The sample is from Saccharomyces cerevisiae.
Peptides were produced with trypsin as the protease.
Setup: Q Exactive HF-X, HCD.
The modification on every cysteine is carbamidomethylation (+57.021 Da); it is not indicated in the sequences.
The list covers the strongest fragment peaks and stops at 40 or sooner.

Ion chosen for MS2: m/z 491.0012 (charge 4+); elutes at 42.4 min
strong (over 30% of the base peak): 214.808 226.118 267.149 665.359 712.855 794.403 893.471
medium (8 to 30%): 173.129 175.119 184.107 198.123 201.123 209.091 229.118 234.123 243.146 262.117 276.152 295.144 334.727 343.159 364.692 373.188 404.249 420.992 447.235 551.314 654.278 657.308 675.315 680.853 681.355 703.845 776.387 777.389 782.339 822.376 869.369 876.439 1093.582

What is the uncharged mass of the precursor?
Computed: 1959.976 Da. Method: (m/z − 1.00728) × 4.

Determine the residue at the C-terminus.
Lysine (K)

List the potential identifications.
FFNKPSM(ox)TVVENFKEK [99%]

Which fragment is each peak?
a2 267.149 | y7 893.471 | y6 794.403 | y5 665.359 | y12²⁺ 712.855 | y7²⁺ 447.235 | internal TV-CO 173.129 | y3 404.249 | internal TV 201.123 | internal NK 243.146 | y4 551.314 | b2 295.144 | y6-H2O 776.387 | y12-CH4SO²⁺ M+1 681.355 | internal VEN 343.159 | internal FN 262.117 | y7-NH3 876.439 | internal VE 229.118 | y12-H2O²⁺ 703.845 | y9 1093.582 | internal FN-CO 234.123 | y12-CH4SO²⁺ 680.853 | y2 276.152

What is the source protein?
Exodeoxyribonuclease 1 (EXO1, P39875), residues 447 to 462.

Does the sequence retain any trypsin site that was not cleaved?
The missed-cleavage count is 1, with no cut after K14.